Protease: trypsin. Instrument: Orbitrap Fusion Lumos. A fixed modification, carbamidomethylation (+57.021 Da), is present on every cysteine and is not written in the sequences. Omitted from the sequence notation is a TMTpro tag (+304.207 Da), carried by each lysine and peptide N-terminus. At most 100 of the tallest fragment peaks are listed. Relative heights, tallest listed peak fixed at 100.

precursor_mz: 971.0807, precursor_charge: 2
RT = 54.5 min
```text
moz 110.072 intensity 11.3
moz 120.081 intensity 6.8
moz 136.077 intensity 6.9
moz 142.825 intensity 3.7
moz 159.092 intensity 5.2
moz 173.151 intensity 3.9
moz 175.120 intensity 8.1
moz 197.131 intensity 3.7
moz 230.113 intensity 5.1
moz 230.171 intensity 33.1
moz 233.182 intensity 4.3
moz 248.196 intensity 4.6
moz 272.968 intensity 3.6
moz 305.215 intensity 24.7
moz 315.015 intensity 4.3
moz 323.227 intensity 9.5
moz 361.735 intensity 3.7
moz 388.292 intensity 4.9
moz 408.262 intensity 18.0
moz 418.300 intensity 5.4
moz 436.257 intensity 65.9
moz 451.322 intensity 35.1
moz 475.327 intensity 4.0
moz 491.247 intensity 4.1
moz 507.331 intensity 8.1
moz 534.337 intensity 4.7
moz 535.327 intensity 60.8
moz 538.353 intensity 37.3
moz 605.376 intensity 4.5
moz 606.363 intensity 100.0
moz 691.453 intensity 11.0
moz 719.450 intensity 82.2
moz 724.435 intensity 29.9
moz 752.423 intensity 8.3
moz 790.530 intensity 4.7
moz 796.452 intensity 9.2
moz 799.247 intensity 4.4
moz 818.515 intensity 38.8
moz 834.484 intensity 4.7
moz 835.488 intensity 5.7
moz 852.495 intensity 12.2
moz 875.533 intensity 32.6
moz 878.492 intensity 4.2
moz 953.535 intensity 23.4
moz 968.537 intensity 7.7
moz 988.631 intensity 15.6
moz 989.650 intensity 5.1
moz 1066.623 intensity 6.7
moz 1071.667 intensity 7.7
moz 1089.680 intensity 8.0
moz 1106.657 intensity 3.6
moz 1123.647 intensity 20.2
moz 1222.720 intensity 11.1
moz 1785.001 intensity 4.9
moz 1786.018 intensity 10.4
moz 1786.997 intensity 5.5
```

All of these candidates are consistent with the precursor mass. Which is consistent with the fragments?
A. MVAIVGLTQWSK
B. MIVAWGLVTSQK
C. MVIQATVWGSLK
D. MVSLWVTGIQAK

Answer: A (MVAIVGLTQWSK). Matched ions (b and y): 16 for A, 4 for B, 3 for C and 3 for D.

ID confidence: very strong
Interpreted peaks: 606.36 -> b3, 719.45 -> b4, 436.26 -> b1, 535.33 -> b2, 818.52 -> b5, 538.35 -> y2, 451.32 -> y1, 875.53 -> b6, 724.44 -> y3, 305.22 -> whole tag, 953.54 -> y5, 1123.65 -> y7, 408.26 -> a1, 988.63 -> b7, 852.50 -> y4, 1222.72 -> y8, 691.45 -> a4, 507.33 -> a2, 1089.68 -> b8, 1071.67 -> b8-18, 1066.62 -> y6, 159.09 -> immonium W, 230.11 -> int. TQ, 834.48 -> y4-18